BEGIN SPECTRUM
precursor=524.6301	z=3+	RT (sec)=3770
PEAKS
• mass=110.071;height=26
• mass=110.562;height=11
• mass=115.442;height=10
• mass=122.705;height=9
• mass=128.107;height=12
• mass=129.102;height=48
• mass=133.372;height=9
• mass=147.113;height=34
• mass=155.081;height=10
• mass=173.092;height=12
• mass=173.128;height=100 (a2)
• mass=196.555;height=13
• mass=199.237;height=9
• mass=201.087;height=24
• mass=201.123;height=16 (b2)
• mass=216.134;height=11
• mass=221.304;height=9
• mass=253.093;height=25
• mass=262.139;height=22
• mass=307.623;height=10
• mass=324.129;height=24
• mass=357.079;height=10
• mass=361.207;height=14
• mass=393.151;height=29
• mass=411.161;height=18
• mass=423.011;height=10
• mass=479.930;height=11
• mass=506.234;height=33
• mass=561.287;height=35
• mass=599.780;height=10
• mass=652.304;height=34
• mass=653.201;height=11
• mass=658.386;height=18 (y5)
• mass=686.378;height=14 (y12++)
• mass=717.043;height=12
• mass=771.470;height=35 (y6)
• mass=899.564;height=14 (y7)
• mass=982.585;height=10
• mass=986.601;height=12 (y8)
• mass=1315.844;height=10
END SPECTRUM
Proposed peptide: SLEAANSKLEIQIR
How sure: 90%
Alternative assignments: none
Formula: C67H118N20O23
Monoisotopic mass: 1570.8679 Da
Intensity explained: 27%
Cleavages seen: 5 of 13
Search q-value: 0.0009
Precursor neutral mass: 1570.868 Da
Order not shown by the fragments: S1-L2, E3-N6, E10-R14
Another precursor seems to contribute: DHASIQMNIAEVDK, charge 3, m/z 524.26; its peaks: 147.11: y1; 253.09: b2; 262.14: y2; 324.13: b3; 361.21: y3; 411.16: b4; 561.29: y5; 652.30: b6

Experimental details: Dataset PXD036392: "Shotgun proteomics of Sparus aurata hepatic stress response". The material is from Sparus aurata. Label-free shotgun proteomics of gilthead seabream liver to characterise the hepatic stress response. Three separate trials (overcrowding, repeated net handling with air exposure, and hypoxia) each compared a control group with a challenged group in triplicate tanks, with two fish sampled per tank. Digest: trypsin. The mass spectrometer was Q Exactive.